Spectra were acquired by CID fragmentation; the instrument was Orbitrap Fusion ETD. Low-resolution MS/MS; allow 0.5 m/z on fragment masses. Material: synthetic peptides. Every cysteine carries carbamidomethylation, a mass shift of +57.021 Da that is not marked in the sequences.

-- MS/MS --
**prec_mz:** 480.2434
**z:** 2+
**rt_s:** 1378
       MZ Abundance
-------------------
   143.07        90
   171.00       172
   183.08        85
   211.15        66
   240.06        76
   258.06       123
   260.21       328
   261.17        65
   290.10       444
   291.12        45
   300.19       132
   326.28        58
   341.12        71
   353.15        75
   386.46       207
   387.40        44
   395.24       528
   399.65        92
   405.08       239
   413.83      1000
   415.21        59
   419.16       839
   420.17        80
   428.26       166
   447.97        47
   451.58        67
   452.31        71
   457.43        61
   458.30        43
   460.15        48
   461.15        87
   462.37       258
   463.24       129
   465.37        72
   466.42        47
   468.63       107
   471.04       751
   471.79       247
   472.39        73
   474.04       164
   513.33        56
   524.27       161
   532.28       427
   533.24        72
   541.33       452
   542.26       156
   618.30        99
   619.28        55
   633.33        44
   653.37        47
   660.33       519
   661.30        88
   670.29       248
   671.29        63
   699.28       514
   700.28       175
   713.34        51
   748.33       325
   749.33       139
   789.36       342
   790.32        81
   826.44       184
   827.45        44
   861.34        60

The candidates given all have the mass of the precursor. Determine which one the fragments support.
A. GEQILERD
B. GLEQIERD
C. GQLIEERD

B.

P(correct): 0.99
Identified fragments: y(2) at 290.10, y(3) at 419.16, y(4) at 532.28, y(5) at 660.33, y(6) at 789.36, y(6)^2+ at 395.24, b(2) at 171.00, b(3) at 300.19, b(4) at 428.26, b(5) at 541.33, b(6) at 670.29, b(7) at 826.44, b(7)^2+ at 413.83, b(5)-NH3 at 524.27, b(6)-NH3 at 653.37, a(2) at 143.07, a(5) at 513.33, precursor-H2O^2+ at 471.04, y(3) isotope at 420.17, y(4) isotope at 533.24, b(5) isotope at 542.26, y(5) isotope at 661.30, b(6) isotope at 671.29, y(6) isotope at 790.32, b(7) isotope at 827.45